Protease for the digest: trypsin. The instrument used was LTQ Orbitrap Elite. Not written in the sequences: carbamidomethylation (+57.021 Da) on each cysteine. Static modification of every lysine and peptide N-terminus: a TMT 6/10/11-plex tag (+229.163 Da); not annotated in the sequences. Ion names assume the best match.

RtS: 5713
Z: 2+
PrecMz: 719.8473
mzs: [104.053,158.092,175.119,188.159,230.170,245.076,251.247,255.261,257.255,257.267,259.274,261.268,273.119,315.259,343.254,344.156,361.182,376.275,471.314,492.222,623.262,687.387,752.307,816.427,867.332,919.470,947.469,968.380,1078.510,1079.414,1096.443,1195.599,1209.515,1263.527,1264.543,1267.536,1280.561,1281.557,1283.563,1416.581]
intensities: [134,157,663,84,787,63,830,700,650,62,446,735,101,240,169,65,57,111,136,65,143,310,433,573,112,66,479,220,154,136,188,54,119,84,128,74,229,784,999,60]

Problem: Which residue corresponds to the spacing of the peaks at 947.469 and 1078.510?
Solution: The observed gap, 131.041, agrees with the residue mass of methionine (M), 131.040.

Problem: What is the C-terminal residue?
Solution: Arginine, symbol R.

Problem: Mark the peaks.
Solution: 104.053 = immonium M, 158.092 = y1-NH3, 175.119 = y1, 230.170 = cleaved tag, 273.119 = y2-NH3, 315.259 = a1, 343.254 = b1, 344.156 = y3-NH3, 361.182 = y3, 471.314 = b2, 492.222 = y4, 623.262 = y5, 687.387 = b4, 752.307 = y6, 816.427 = b5, 867.332 = y7, 919.470 = a6, 947.469 = b6, 968.380 = y8, 1078.510 = b7, 1079.414 = y9-NH3, 1096.443 = y9

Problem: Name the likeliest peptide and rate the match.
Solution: {"IQTDEMMADR": "very strong, 99%"}

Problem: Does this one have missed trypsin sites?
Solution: There are none.